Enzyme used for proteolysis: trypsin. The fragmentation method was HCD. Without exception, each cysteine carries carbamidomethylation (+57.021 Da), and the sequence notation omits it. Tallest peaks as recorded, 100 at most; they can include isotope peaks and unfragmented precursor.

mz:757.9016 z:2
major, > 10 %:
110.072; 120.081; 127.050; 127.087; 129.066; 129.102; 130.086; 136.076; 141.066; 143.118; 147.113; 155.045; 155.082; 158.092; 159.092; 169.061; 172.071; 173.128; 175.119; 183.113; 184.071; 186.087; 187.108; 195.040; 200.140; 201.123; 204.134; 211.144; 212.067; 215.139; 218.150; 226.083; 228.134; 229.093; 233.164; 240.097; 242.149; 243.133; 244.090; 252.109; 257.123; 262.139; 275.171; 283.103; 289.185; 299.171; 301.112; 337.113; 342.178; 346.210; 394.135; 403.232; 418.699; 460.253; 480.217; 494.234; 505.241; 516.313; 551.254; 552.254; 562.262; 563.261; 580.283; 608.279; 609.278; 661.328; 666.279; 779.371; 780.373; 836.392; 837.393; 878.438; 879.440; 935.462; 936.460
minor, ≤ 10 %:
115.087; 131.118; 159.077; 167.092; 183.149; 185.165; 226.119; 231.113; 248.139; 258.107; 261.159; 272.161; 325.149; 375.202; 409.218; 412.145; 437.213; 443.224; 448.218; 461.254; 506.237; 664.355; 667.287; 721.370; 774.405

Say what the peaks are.
129.102 → y1-H2O
130.086 → y1-NH3
147.113 → y1
159.092 → immonium W
212.067 → b2-NH3
229.093 → b2
262.139 → y2
325.149 → b3-NH3
342.178 → b3
448.218 → y3
505.241 → y4
562.262 → y5
563.261 → y5 13C
661.328 → y6

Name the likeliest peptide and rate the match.
- NNLQTGLIVGGWDK (confidence 99%)

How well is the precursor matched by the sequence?
From the calculated m/z, 757.9017, an error of -0.2 ppm follows.